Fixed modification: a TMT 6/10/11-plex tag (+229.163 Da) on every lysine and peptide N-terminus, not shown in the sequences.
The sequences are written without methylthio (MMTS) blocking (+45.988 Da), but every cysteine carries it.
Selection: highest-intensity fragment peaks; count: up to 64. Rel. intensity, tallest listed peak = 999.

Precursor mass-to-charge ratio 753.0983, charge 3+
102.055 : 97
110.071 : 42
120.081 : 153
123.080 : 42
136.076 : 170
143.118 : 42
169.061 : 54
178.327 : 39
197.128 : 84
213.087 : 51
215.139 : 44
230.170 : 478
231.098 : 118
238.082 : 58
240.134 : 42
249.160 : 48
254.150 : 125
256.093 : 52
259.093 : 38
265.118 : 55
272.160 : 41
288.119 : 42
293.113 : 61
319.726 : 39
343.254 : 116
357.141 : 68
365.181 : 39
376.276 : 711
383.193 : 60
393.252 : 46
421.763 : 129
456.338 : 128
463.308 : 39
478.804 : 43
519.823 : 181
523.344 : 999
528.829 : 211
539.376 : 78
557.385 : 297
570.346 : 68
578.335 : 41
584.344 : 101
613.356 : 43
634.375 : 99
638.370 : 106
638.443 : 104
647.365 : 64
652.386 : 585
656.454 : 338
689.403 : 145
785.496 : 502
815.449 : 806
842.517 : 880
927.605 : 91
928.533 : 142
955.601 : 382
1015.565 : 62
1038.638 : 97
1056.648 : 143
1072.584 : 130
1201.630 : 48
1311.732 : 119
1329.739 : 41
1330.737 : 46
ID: ILTVEGLTEGSLYEFK, 0.99
Modifications: only the fixed ones | Monoisotopic mass: 2256.2659 Da | Matched intensity: 82% | Cleavages seen: 15 of 15 | Source protein: Myomesin 2 (Myom2, Q14BI5) | Order taken from the database: none
Explained peaks:
376.276  y1 +K
523.344  y2 +F
652.386  y3 +E
815.449  y4 +Y
928.533  y5 +L
1015.565  y6 +S
1072.584  y7 +G
1201.630  y8 +E
343.254  b1 +I
456.338  b2 +L
557.385  b3 +T
656.454  b4 +V
785.496  b5 +E
842.517  b6 +G
955.601  b7 +L
1056.648  b8 +T
1329.739  b11 +EGS
634.375  y3-H2O
539.376  b3-H2O
638.443  b4-H2O
1038.638  b8-H2O
1311.732  b11-H2O
927.605  a7
197.128  int(LT-H2O)
213.087  int(TE-H2O)
215.139  int(LT)
231.098  int(TE)
254.150  int(GLT-H2O)
265.118  int(YE-CO)
272.160  int(GLT)
288.119  int(TEG)
293.113  int(YE)
102.055  Imm-E
120.081  Imm-F
136.076  Imm-Y
230.170  tag ion
1330.737  b11 13C

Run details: Organism: Mus musculus. The peptides come from proteins digested with trypsin. Tandem mass spectra were obtained on Orbitrap Fusion Lumos.